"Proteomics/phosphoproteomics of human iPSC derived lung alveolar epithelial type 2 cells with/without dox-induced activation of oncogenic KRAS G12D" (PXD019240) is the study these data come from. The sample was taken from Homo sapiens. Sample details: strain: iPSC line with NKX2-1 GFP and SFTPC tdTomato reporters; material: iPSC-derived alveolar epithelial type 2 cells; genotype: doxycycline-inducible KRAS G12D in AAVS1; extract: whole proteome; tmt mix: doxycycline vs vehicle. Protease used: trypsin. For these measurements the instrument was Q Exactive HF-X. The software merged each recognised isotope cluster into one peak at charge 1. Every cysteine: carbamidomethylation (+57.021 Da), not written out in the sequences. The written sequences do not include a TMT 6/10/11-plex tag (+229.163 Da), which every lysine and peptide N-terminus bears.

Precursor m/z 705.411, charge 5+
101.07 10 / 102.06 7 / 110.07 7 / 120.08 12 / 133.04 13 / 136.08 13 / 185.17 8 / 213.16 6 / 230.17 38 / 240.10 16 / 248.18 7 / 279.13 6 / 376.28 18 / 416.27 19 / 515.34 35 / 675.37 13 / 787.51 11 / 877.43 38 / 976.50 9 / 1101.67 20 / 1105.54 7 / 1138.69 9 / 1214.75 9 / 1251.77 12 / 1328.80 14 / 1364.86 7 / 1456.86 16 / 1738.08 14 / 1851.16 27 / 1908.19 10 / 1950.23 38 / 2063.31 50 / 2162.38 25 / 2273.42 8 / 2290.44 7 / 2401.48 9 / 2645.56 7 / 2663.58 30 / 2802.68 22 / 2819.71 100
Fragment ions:
  376.28 y1
  1738.08 y8
  1851.16 y9
  1950.23 y10
  2063.31 y11
  2162.38 y12
  2290.44 y13
  416.27 b2
  515.34 b3
  675.37 b4
  877.43 b6
  976.50 b7
  1105.54 b8
  2273.42 y13-17
  2401.48 y14-17
  185.17 internal VI-28
  213.16 internal VI
  101.07 imm Q
  102.06 imm E
  120.08 imm F
  133.04 imm C(cam)
  230.17 tag ion
Likeliest peptide: SVVCSDVEQQVIVIEEEKKFLK
Confidence in the match: 99%
Modified residues: only the fixed ones
Elemental formula: C147[13C]16H272N32[15N]4O46S
Matched intensity: 56%
Bond coverage: 13 of 21
Protein: Probable ATP-dependent RNA helicase DDX46 (DDX46, Q7L014)
Protein positions: 587-608
Protein's organism: Homo sapiens
Precursor neutral mass: 3522.019 Da
Residues whose order the peaks leave open: S1-V2, S5-D6, E15-L21